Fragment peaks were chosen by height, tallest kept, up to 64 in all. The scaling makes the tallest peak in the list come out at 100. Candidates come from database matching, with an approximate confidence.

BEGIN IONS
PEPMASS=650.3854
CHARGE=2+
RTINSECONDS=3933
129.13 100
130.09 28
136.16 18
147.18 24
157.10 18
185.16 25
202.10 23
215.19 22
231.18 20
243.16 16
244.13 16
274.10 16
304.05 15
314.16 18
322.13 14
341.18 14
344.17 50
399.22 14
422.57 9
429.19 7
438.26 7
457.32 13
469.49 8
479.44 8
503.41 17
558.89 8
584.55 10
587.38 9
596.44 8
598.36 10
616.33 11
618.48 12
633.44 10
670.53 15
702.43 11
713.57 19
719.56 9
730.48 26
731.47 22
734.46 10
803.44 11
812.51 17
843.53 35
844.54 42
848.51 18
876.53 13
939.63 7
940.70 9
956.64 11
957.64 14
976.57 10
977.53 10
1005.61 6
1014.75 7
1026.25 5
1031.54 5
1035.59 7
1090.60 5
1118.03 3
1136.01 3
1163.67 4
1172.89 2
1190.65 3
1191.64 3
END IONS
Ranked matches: {"DDLILNIISRK": "almost certain"}
Modified residues: none
Precursor error: +0.3 ppm
Bond coverage: 7 of 10
Source protein: Transmembrane protein 126A (Tmem126a, Q9D8Y1)
Protein positions: 11-21
Protein's organism: Mus musculus
Precursor neutral mass: 1298.756 Da
Assignments:
- 129.13: y1-H2O
- 344.17: b3
- 843.53: y7
- 730.48: y6
- 147.18: y1
- 231.18: b2
- 503.41: y4
- 457.32: b4
- 956.64: y8
- 616.33: y5
- 422.57: y7^2
- 429.19: a4
- 939.63: y8-NH3

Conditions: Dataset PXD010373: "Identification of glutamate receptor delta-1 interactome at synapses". Sample origin: Mus musculus. The sample: strain: Swiss; material: brain synaptic membrane fraction; time: postnatal day 15; extract: immunoprecipitation, on-bead tryptic digest. Digestion enzyme: trypsin. These are HCD spectra acquired on Orbitrap Fusion Lumos. Low-resolution MS/MS; allow 0.5 m/z on fragment masses.